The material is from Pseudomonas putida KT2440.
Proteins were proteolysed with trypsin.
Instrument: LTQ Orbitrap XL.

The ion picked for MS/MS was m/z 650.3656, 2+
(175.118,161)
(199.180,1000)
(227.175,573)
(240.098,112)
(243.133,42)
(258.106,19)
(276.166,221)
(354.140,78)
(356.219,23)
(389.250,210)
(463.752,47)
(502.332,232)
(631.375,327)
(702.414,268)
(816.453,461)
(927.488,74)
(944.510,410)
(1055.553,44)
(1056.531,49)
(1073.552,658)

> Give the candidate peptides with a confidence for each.
LLEQNAELLTR
Conf.: almost certain, 99%
Lower-ranked matches: none

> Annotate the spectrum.
175.118 (y1), 276.166 (y2), 389.250 (y3), 502.332 (y4), 631.375 (y5), 702.414 (y6), 816.453 (y7), 944.510 (y8), 1073.552 (y9), 227.175 (b2), 356.219 (b3), 927.488 (y8-NH3), 463.752 (y8-H2O^2), 1055.553 (y9-H2O), 1056.531 (y9-NH3), 199.180 (a2), 240.098 (int(EQ-H2O)), 243.133 (int(LE)), 258.106 (int(EQ))

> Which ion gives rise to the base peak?
m/z 199.180 represents a2, namely the first 2 residues (LL), charge 1+, minus CO.